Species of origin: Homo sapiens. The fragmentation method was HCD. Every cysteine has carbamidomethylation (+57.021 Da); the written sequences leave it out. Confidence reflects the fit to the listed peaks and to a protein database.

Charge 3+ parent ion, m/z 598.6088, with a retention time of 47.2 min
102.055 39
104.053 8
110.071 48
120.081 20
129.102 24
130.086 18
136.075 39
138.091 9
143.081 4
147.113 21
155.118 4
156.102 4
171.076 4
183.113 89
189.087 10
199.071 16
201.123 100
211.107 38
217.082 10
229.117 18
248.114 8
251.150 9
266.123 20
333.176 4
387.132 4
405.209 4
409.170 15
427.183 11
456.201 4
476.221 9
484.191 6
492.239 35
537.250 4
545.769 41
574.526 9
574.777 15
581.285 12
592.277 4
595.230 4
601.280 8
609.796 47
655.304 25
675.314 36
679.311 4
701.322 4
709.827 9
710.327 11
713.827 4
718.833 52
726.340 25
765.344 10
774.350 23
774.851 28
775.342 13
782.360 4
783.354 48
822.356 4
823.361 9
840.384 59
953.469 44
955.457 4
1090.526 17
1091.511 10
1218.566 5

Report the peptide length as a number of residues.
Number of residues: 16.

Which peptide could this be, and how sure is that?
EVESMGAHLNAYSTRE, probability 99%

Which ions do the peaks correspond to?
201.123  a2+
840.384  y7+
718.833  y13++
110.071  Imm-H
783.354  y14++
609.796  y11++
953.469  y8+
545.769  y9++
136.075  Imm-Y
102.055  a1+
211.107  b2-H2O+
675.314  y12++
492.239  y4+
774.851  y14-H2O++ 13C
655.304  y5+
726.340  y6+
774.350  y14-H2O++
266.123  internal GAH
229.117  b2+
1090.526  y9+
199.071  internal ES-H2O
581.285  y10++
427.183  b4-H2O+
710.327  y13-H2O++ 13C
217.082  internal ES
189.087  internal ST
251.150  internal HL
823.361  y7-NH3+
709.827  y13-H2O++
601.280  y11-NH3++
104.053  Imm-M
405.209  y3+
537.250  y9-NH3++
171.076  internal ST-H2O

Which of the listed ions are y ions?
y3, y4, y5, y6, y7, y8, y9, y10, y11, y12, y13 and y14.

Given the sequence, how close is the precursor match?
The deviation from the calculated m/z of 598.6089 is -0.2 ppm.

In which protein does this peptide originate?
Cytochrome b-c1 complex subunit 1, mitochondrial (UQCRC1, P31930), residues 112 to 127.

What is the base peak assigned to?
The peak at m/z 201.123 is a2+: the first 2 residues (EV), charge 1+, minus CO.